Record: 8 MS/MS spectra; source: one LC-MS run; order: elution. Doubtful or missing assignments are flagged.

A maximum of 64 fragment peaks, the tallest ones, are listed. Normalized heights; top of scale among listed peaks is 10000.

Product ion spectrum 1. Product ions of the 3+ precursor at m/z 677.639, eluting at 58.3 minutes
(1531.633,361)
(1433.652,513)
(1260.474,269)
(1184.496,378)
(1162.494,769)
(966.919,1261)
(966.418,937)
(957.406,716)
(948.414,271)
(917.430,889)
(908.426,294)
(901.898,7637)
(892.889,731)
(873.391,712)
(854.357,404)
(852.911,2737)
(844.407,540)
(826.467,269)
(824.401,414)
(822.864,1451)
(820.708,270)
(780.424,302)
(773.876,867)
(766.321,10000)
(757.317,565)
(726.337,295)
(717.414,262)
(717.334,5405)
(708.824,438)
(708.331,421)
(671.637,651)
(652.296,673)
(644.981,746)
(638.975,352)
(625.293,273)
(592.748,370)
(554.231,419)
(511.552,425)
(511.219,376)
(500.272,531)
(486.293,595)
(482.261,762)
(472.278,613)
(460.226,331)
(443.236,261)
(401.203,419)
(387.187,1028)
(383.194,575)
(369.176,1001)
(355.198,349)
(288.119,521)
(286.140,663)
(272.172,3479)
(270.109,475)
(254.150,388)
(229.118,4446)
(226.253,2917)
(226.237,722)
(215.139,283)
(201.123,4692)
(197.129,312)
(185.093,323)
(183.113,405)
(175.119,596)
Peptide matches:
* VEGTLPSYMQASDGRS(+79.97)PR - 95%
Elemental formula: C81H132N25O32PS | Share of listed intensity explained: 81% | Bonds covered: 10 of 17
Peak identities:
(1531.633,361) (y13)
(1433.652,513) (y13-H3PO4)
(1260.474,269) (none)
(1184.496,378) (y10)
(1162.494,769) (none)
(966.919,1261) (y17^2 13C)
(966.418,937) (y17^2)
(957.406,716) (none)
(948.414,271) (none)
(917.430,889) (y17-H3PO4^2)
(908.426,294) (none)
(901.898,7637) (y16^2)
(892.889,731) (y16-H2O^2)
(873.391,712) (y15^2)
(854.357,404) (y7)
(852.911,2737) (y16-H3PO4^2)
(844.407,540) (none)
(826.467,269) (none)
(824.401,414) (y15-H3PO4^2)
(822.864,1451) (y14^2)
(820.708,270) (none)
(780.424,302) (none)
(773.876,867) (y14-H3PO4^2)
(766.321,10000) (y13^2)
(757.317,565) (y13-H2O^2)
(726.337,295) (none)
(717.414,262) (none)
(717.334,5405) (y13-H3PO4^2)
(708.824,438) (none)
(708.331,421) (none)
(671.637,651) (p-H2O^3)
(652.296,673) (y5)
(644.981,746) (p-H3PO4^3)
(638.975,352) (none)
(625.293,273) (y11-H3PO4^2)
(592.748,370) (y10^2)
(554.231,419) (none)
(511.552,425) (none)
(511.219,376) (none)
(500.272,531) (b5)
(486.293,595) (none)
(482.261,762) (b5-H2O)
(472.278,613) (a5)
(460.226,331) (none)
(443.236,261) (none)
(401.203,419) (EGTL internal)
(387.187,1028) (b4)
(383.194,575) (none)
(369.176,1001) (b4-H2O)
(355.198,349) (none)
(288.119,521) (EGT internal)
(286.140,663) (b3)
(272.172,3479) (y2)
(270.109,475) (EGT-H2O internal)
(254.150,388) (none)
(229.118,4446) (b2)
(226.253,2917) (none)
(226.237,722) (none)
(215.139,283) (TL internal)
(201.123,4692) (a2)
(197.129,312) (TL-H2O internal)
(185.093,323) (PS internal)
(183.113,405) (none)
(175.119,596) (y1)

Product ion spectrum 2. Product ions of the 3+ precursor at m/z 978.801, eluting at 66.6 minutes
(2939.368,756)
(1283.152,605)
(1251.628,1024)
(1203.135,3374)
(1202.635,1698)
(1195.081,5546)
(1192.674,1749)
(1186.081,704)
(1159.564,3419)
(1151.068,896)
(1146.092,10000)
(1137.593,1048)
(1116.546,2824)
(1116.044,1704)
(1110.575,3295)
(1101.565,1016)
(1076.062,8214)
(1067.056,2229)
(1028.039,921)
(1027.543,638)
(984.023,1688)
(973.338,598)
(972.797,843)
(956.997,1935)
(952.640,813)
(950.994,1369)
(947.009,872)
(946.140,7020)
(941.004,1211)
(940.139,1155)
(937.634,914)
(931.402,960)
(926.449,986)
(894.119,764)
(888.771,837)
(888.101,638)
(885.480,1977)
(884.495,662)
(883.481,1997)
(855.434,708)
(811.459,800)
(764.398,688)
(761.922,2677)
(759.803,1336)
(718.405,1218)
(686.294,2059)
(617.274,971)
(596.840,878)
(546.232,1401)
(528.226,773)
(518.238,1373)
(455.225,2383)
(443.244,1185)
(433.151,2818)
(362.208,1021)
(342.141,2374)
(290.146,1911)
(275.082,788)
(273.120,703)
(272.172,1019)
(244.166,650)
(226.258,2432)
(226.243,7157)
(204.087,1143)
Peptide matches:
* ASNC(+57.02)IAS(+79.97)PSSNGSVSSRPPLPPATTTAAR - 65%
* ASNC(+57.02)IASPS(+79.97)SNGSVSSRPPLPPATTTAAR - 20%
Peak identities for the leading candidate:
(2939.368,756) (none)
(1283.152,605) (none)
(1251.628,1024) (y25^2)
(1203.135,3374) (y25-H3PO4^2 13C)
(1202.635,1698) (y25-H3PO4^2)
(1195.081,5546) (y24^2)
(1192.674,1749) (y12)
(1186.081,704) (y24-H2O^2)
(1159.564,3419) (y23^2)
(1151.068,896) (none)
(1146.092,10000) (y24-H3PO4^2)
(1137.593,1048) (none)
(1116.546,2824) (none)
(1116.044,1704) (none)
(1110.575,3295) (y23-H3PO4^2)
(1101.565,1016) (none)
(1076.062,8214) (y22^2)
(1067.056,2229) (y22-H2O^2)
(1028.039,921) (y21^2 13C)
(1027.543,638) (y21^2)
(984.023,1688) (y20^2)
(973.338,598) (none)
(972.797,843) (p-H2O^3)
(956.997,1935) (none)
(952.640,813) (none)
(950.994,1369) (none)
(947.009,872) (none)
(946.140,7020) (p-H3PO4^3)
(941.004,1211) (none)
(940.139,1155) (none)
(937.634,914) (none)
(931.402,960) (none)
(926.449,986) (none)
(894.119,764) (none)
(888.771,837) (none)
(888.101,638) (none)
(885.480,1977) (y9)
(884.495,662) (none)
(883.481,1997) (y18^2)
(855.434,708) (none)
(811.459,800) (y16^2)
(764.398,688) (none)
(761.922,2677) (y15^2)
(759.803,1336) (none)
(718.405,1218) (y14^2)
(686.294,2059) (b7-H3PO4)
(617.274,971) (b6)
(596.840,878) (y12^2)
(546.232,1401) (b5)
(528.226,773) (b5-H2O)
(518.238,1373) (a5)
(455.225,2383) (none)
(443.244,1185) (y9^2)
(433.151,2818) (b4)
(362.208,1021) (none)
(342.141,2374) (none)
(290.146,1911) (none)
(275.082,788) (NC(+57.02) internal)
(273.120,703) (b3)
(272.172,1019) (none)
(244.166,650) (none)
(226.258,2432) (none)
(226.243,7157) (none)
(204.087,1143) (none)

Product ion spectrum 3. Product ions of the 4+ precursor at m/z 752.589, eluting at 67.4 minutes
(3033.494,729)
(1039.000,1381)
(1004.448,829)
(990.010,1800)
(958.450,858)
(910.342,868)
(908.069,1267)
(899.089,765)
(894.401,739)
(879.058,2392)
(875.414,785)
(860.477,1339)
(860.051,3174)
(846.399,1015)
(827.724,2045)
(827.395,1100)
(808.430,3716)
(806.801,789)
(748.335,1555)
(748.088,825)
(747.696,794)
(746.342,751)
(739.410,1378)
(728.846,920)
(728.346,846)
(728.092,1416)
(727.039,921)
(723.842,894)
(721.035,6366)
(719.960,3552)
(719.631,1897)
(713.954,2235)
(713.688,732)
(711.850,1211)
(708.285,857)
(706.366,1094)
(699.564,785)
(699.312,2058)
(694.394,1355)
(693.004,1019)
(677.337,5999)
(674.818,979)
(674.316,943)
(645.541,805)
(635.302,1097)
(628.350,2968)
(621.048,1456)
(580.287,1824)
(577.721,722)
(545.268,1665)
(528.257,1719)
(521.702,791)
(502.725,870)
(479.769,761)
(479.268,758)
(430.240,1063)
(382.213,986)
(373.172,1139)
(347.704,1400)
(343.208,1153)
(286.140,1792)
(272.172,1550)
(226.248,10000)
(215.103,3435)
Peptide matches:
* VDASGPEDC(+57.02)PEEGRLPDAGPPS(+79.97)PATHLR - 90%
Elemental formula: C122H192N37O48PS | Share of listed intensity explained: 30% | Bonds covered: 9 of 27
Peak identities:
(3033.494,729) (none)
(1039.000,1381) (y19^2)
(1004.448,829) (none)
(990.010,1800) (y19-H3PO4^2)
(958.450,858) (y8)
(910.342,868) (none)
(908.069,1267) (y25^3)
(899.089,765) (none)
(894.401,739) (none)
(879.058,2392) (y24^3)
(875.414,785) (none)
(860.477,1339) (y8-H3PO4)
(860.051,3174) (y23^3)
(846.399,1015) (none)
(827.724,2045) (none)
(827.395,1100) (none)
(808.430,3716) (none)
(806.801,789) (none)
(748.335,1555) (p-NH3^4)
(748.088,825) (p-H2O^4)
(747.696,794) (none)
(746.342,751) (y20^3)
(739.410,1378) (none)
(728.846,920) (none)
(728.346,846) (p-H3PO4^4 13C)
(728.092,1416) (p-H3PO4^4)
(727.039,921) (none)
(723.842,894) (none)
(721.035,6366) (none)
(719.960,3552) (none)
(719.631,1897) (none)
(713.954,2235) (none)
(713.688,732) (none)
(711.850,1211) (none)
(708.285,857) (none)
(706.366,1094) (none)
(699.564,785) (none)
(699.312,2058) (none)
(694.394,1355) (y6)
(693.004,1019) (y19^3)
(677.337,5999) (none)
(674.818,979) (none)
(674.316,943) (none)
(645.541,805) (none)
(635.302,1097) (none)
(628.350,2968) (none)
(621.048,1456) (none)
(580.287,1824) (none)
(577.721,722) (none)
(545.268,1665) (none)
(528.257,1719) (y9^2)
(521.702,791) (none)
(502.725,870) (none)
(479.769,761) (y9-H3PO4^2 13C)
(479.268,758) (y9-H3PO4^2)
(430.240,1063) (none)
(382.213,986) (y7-H3PO4^2)
(373.172,1139) (b4)
(347.704,1400) (y6^2)
(343.208,1153) (none)
(286.140,1792) (b3)
(272.172,1550) (none)
(226.248,10000) (none)
(215.103,3435) (b2)

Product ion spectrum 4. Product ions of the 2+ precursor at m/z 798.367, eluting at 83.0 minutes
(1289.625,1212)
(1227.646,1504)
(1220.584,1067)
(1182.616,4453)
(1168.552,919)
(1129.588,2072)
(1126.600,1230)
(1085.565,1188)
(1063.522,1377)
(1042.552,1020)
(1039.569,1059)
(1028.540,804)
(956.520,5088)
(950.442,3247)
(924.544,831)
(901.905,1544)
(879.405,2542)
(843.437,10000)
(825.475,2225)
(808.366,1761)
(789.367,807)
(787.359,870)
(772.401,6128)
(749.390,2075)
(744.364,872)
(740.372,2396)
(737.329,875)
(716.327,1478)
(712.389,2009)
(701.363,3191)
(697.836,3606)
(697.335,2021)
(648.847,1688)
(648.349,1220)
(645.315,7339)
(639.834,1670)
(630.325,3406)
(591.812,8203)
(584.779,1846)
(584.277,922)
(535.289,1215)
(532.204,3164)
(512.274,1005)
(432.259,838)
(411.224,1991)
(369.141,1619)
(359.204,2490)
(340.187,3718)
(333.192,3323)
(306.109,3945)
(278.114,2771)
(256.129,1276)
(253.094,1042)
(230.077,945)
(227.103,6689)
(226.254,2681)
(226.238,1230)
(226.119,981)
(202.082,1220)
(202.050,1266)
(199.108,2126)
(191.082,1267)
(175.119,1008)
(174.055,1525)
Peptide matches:
* NSS(+79.97)TSDVLSLTTYK - 70%
* NSST(+79.97)SDVLSLTTYK - 15%
Peak identities for the leading candidate:
(1289.625,1212) (none)
(1227.646,1504) (y11)
(1220.584,1067) (none)
(1182.616,4453) (none)
(1168.552,919) (none)
(1129.588,2072) (none)
(1126.600,1230) (y10)
(1085.565,1188) (none)
(1063.522,1377) (none)
(1042.552,1020) (none)
(1039.569,1059) (y9)
(1028.540,804) (none)
(956.520,5088) (none)
(950.442,3247) (none)
(924.544,831) (y8)
(901.905,1544) (none)
(879.405,2542) (none)
(843.437,10000) (none)
(825.475,2225) (y7)
(808.366,1761) (none)
(789.367,807) (p-H2O^2)
(787.359,870) (none)
(772.401,6128) (none)
(749.390,2075) (none)
(744.364,872) (none)
(740.372,2396) (none)
(737.329,875) (none)
(716.327,1478) (none)
(712.389,2009) (y6)
(701.363,3191) (none)
(697.836,3606) (y12^2)
(697.335,2021) (none)
(648.847,1688) (y12-H3PO4^2)
(648.349,1220) (none)
(645.315,7339) (none)
(639.834,1670) (none)
(630.325,3406) (none)
(591.812,8203) (none)
(584.779,1846) (none)
(584.277,922) (none)
(535.289,1215) (none)
(532.204,3164) (none)
(512.274,1005) (y4)
(432.259,838) (none)
(411.224,1991) (y3)
(369.141,1619) (none)
(359.204,2490) (none)
(340.187,3718) (none)
(333.192,3323) (none)
(306.109,3945) (none)
(278.114,2771) (none)
(256.129,1276) (none)
(253.094,1042) (none)
(230.077,945) (none)
(227.103,6689) (none)
(226.254,2681) (none)
(226.238,1230) (none)
(226.119,981) (none)
(202.082,1220) (b2)
(202.050,1266) (none)
(199.108,2126) (none)
(191.082,1267) (none)
(175.119,1008) (none)
(174.055,1525) (none)

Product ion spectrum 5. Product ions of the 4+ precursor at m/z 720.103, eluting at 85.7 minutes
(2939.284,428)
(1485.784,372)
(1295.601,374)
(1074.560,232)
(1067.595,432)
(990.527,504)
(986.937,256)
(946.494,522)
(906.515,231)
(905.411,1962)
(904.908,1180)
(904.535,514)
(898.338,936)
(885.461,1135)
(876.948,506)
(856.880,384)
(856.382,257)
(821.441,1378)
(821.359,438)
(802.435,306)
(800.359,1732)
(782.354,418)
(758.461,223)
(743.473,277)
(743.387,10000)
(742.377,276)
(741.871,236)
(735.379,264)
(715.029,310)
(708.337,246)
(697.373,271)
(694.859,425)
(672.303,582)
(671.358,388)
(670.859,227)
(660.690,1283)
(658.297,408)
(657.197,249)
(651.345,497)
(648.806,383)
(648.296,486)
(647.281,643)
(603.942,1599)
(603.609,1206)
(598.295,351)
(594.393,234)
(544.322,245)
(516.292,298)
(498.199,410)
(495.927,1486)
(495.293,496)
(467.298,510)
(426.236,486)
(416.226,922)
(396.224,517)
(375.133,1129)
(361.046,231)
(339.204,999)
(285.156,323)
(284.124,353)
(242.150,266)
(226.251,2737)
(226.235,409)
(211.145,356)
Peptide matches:
* S(+79.97)M(+15.99)SAPSLQPLQGVPSGGLQSSEVKPSGR - 45%
* SM(+15.99)S(+79.97)APSLQPLQGVPSGGLQSSEVKPSGR - 30%
* SM(+15.99)SAPS(+79.97)LQPLQGVPSGGLQSSEVKPSGR - 15%
Peak identities for the leading candidate:
(2939.284,428) (none)
(1485.784,372) (none)
(1295.601,374) (none)
(1074.560,232) (y10)
(1067.595,432) (none)
(990.527,504) (y20^2)
(986.937,256) (none)
(946.494,522) (y9)
(906.515,231) (none)
(905.411,1962) (none)
(904.908,1180) (none)
(904.535,514) (none)
(898.338,936) (b8)
(885.461,1135) (y18^2)
(876.948,506) (y18-NH3^2)
(856.880,384) (none)
(856.382,257) (none)
(821.441,1378) (y17^2)
(821.359,438) (none)
(802.435,306) (y24^3)
(800.359,1732) (b8-H3PO4)
(782.354,418) (none)
(758.461,223) (none)
(743.473,277) (none)
(743.387,10000) (y15^2)
(742.377,276) (none)
(741.871,236) (none)
(735.379,264) (none)
(715.029,310) (none)
(708.337,246) (none)
(697.373,271) (none)
(694.859,425) (y14^2)
(672.303,582) (b7-H3PO4)
(671.358,388) (none)
(670.859,227) (none)
(660.690,1283) (y20^3)
(658.297,408) (none)
(657.197,249) (b6)
(651.345,497) (y13^2)
(648.806,383) (none)
(648.296,486) (none)
(647.281,643) (none)
(603.942,1599) (none)
(603.609,1206) (none)
(598.295,351) (none)
(594.393,234) (none)
(544.322,245) (y5)
(516.292,298) (none)
(498.199,410) (none)
(495.927,1486) (y15^3)
(495.293,496) (PLQGV internal)
(467.298,510) (none)
(426.236,486) (PSLQ internal)
(416.226,922) (y4)
(396.224,517) (PLQG internal)
(375.133,1129) (b4-H3PO4)
(361.046,231) (none)
(339.204,999) (LQP internal)
(285.156,323) (QGV internal)
(284.124,353) (none)
(242.150,266) (LQ internal)
(226.251,2737) (none)
(226.235,409) (none)
(211.145,356) (PL internal)

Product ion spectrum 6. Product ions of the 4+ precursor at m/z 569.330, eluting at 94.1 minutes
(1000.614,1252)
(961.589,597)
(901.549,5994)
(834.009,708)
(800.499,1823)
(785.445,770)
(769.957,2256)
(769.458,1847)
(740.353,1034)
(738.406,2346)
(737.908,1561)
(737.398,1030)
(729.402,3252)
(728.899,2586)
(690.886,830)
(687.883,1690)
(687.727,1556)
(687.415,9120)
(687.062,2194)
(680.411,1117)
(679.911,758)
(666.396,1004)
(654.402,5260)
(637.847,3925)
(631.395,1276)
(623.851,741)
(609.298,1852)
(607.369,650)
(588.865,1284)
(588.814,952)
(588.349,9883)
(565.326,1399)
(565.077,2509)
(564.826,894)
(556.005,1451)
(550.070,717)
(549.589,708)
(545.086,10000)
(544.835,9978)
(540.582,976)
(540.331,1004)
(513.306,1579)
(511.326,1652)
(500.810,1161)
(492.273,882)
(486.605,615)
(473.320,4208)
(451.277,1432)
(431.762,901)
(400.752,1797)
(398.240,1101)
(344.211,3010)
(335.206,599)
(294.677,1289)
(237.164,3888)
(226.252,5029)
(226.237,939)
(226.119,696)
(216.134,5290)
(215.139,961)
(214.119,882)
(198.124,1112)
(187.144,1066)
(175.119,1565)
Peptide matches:
* SKS(+79.97)IIKPQVNVVTIVDGLKR - 90%
* S(+79.97)KSIIKPQVNVVTIVDGLKR - 10%
Elemental formula: C98H177N28O31P | Share of listed intensity explained: 81% | Bonds covered: 12 of 19
Peak identities for the leading candidate:
(1000.614,1252) (y9)
(961.589,597) (none)
(901.549,5994) (y8)
(834.009,708) (none)
(800.499,1823) (y7)
(785.445,770) (b14-H2O^2)
(769.957,2256) (y14^2 13C)
(769.458,1847) (y14^2)
(740.353,1034) (none)
(738.406,2346) (b13^2 13C)
(737.908,1561) (b13^2)
(737.398,1030) (b6)
(729.402,3252) (b13-H2O^2 13C)
(728.899,2586) (b13-H2O^2)
(690.886,830) (none)
(687.883,1690) (none)
(687.727,1556) (none)
(687.415,9120) (y6)
(687.062,2194) (y18^3)
(680.411,1117) (none)
(679.911,758) (none)
(666.396,1004) (none)
(654.402,5260) (none)
(637.847,3925) (b11^2)
(631.395,1276) (y17^3)
(623.851,741) (none)
(609.298,1852) (b5)
(607.369,650) (y11^2)
(588.865,1284) (b11-H3PO4^2)
(588.814,952) (none)
(588.349,9883) (y5)
(565.326,1399) (p-NH3^4 13C)
(565.077,2509) (p-NH3^4)
(564.826,894) (p-H2O^4)
(556.005,1451) (y15^3)
(550.070,717) (none)
(549.589,708) (none)
(545.086,10000) (p-H3PO4^4 13C)
(544.835,9978) (p-H3PO4^4)
(540.582,976) (none)
(540.331,1004) (none)
(513.306,1579) (y14^3)
(511.326,1652) (b5-H3PO4)
(500.810,1161) (y9^2)
(492.273,882) (b13^3)
(486.605,615) (none)
(473.320,4208) (y4)
(451.277,1432) (y8^2)
(431.762,901) (none)
(400.752,1797) (y7^2)
(398.240,1101) (b4-H3PO4)
(344.211,3010) (y6^2)
(335.206,599) (y6-H2O^2)
(294.677,1289) (y5^2)
(237.164,3888) (y4^2)
(226.252,5029) (none)
(226.237,939) (none)
(226.119,696) (PQ internal)
(216.134,5290) (b2)
(215.139,961) (TI internal)
(214.119,882) (VN internal)
(198.124,1112) (b2-H2O)
(187.144,1066) (TI-CO internal)
(175.119,1565) (y1)

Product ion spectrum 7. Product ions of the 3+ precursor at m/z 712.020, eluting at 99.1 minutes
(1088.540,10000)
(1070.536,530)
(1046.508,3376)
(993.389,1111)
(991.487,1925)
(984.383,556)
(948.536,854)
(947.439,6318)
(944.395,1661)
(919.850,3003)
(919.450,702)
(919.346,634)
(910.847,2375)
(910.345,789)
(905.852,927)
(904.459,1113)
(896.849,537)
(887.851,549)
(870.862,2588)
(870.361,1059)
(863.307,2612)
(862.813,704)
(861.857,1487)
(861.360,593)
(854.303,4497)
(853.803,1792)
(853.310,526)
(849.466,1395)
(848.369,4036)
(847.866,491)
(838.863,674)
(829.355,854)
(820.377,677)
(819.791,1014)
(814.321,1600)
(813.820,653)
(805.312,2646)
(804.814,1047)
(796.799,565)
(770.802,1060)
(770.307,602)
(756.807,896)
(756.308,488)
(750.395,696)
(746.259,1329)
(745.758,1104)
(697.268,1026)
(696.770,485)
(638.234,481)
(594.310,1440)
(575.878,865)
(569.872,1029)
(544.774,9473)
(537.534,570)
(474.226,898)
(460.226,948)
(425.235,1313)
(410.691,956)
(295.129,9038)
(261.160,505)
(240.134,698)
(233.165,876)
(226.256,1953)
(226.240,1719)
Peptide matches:
* IHYS(+79.97)GPLVVPSGNMDQVLK - 90%
Elemental formula: C92H149N24O30PS | Share of listed intensity explained: 42% | Bonds covered: 6 of 18
Peak identities:
(1088.540,10000) (y10)
(1070.536,530) (y10-H2O)
(1046.508,3376) (b9)
(993.389,1111) (none)
(991.487,1925) (y9)
(984.383,556) (none)
(948.536,854) (b9-H3PO4)
(947.439,6318) (b8)
(944.395,1661) (none)
(919.850,3003) (none)
(919.450,702) (a8)
(919.346,634) (none)
(910.847,2375) (none)
(910.345,789) (none)
(905.852,927) (none)
(904.459,1113) (y8)
(896.849,537) (none)
(887.851,549) (none)
(870.862,2588) (none)
(870.361,1059) (none)
(863.307,2612) (none)
(862.813,704) (none)
(861.857,1487) (none)
(861.360,593) (none)
(854.303,4497) (none)
(853.803,1792) (none)
(853.310,526) (none)
(849.466,1395) (b8-H3PO4)
(848.369,4036) (b7)
(847.866,491) (none)
(838.863,674) (none)
(829.355,854) (none)
(820.377,677) (a7)
(819.791,1014) (none)
(814.321,1600) (none)
(813.820,653) (none)
(805.312,2646) (none)
(804.814,1047) (none)
(796.799,565) (none)
(770.802,1060) (none)
(770.307,602) (none)
(756.807,896) (none)
(756.308,488) (none)
(750.395,696) (b7-H3PO4)
(746.259,1329) (none)
(745.758,1104) (none)
(697.268,1026) (none)
(696.770,485) (none)
(638.234,481) (b5)
(594.310,1440) (y11^2)
(575.878,865) (none)
(569.872,1029) (none)
(544.774,9473) (y10^2)
(537.534,570) (none)
(474.226,898) (b8^2)
(460.226,948) (none)
(425.235,1313) (b8-H3PO4^2)
(410.691,956) (none)
(295.129,9038) (none)
(261.160,505) (none)
(240.134,698) (none)
(233.165,876) (none)
(226.256,1953) (none)
(226.240,1719) (none)

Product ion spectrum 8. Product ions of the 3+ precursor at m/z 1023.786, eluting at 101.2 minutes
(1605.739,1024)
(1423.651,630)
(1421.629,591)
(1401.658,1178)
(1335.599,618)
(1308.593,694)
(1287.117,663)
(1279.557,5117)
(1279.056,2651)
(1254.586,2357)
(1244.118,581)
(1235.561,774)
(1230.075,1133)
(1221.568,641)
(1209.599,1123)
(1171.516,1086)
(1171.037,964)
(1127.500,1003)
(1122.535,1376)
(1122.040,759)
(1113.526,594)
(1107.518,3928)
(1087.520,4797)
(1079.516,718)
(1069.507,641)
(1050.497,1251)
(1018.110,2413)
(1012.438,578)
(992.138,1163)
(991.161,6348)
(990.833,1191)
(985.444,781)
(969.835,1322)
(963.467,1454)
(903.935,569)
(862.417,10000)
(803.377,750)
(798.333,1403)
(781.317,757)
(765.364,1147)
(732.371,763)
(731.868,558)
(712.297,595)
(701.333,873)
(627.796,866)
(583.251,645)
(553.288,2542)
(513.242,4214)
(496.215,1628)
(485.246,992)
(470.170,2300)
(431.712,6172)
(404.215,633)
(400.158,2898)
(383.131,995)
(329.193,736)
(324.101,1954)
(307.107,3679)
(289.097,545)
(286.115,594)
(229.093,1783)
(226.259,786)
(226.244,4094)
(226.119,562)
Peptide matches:
* NNGNISES(+79.97)PPSSSIGFFFGSTPPDSHGPR - 90%
Elemental formula: C130H190N37O48P | Share of listed intensity explained: 64% | Bonds covered: 15 of 28
Peak identities:
(1605.739,1024) (y15)
(1423.651,630) (b15-H3PO4)
(1421.629,591) (none)
(1401.658,1178) (y13)
(1335.599,618) (y25^2)
(1308.593,694) (none)
(1287.117,663) (none)
(1279.557,5117) (y24^2 13C)
(1279.056,2651) (y24^2)
(1254.586,2357) (y12)
(1244.118,581) (none)
(1235.561,774) (none)
(1230.075,1133) (y24-H3PO4^2)
(1221.568,641) (none)
(1209.599,1123) (none)
(1171.516,1086) (none)
(1171.037,964) (none)
(1127.500,1003) (none)
(1122.535,1376) (y22-H3PO4^2 13C)
(1122.040,759) (y22-H3PO4^2)
(1113.526,594) (none)
(1107.518,3928) (y11)
(1087.520,4797) (y21^2)
(1079.516,718) (none)
(1069.507,641) (none)
(1050.497,1251) (y10)
(1018.110,2413) (p-NH3^3)
(1012.438,578) (none)
(992.138,1163) (none)
(991.161,6348) (none)
(990.833,1191) (none)
(985.444,781) (none)
(969.835,1322) (none)
(963.467,1454) (y9)
(903.935,569) (none)
(862.417,10000) (y8)
(803.377,750) (y15^2)
(798.333,1403) (b8-H3PO4)
(781.317,757) (none)
(765.364,1147) (y7)
(732.371,763) (none)
(731.868,558) (none)
(712.297,595) (b7-NH3)
(701.333,873) (y13^2)
(627.796,866) (y12^2)
(583.251,645) (b6-NH3)
(553.288,2542) (y5)
(513.242,4214) (b5)
(496.215,1628) (b5-NH3)
(485.246,992) (a5)
(470.170,2300) (none)
(431.712,6172) (y8^2)
(404.215,633) (none)
(400.158,2898) (b4)
(383.131,995) (b4-NH3)
(329.193,736) (y3)
(324.101,1954) (none)
(307.107,3679) (none)
(289.097,545) (none)
(286.115,594) (b3)
(229.093,1783) (b2)
(226.259,786) (none)
(226.244,4094) (none)
(226.119,562) (none)

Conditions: The sample material stems from Arabidopsis thaliana. The study tracks how the Arabidopsis phosphoproteome responds to abscisic acid over time in shoots and roots. Two-week-old wild-type Col-0 seedlings were treated with 50 µM ABA for 0, 15, 30 and 90 min, with three independent biological replicates per condition. Recorded for this sample: strain: Col-0; genotype: wild type; material: shoot; treatment: abscisic acid (ABA); dose: 50 µM; time: 90 min; extract: phosphopeptide enrichment (HAMMOC). The sample was digested using trypsin. Fragmentation by HCD; spectra measured on Q Exactive.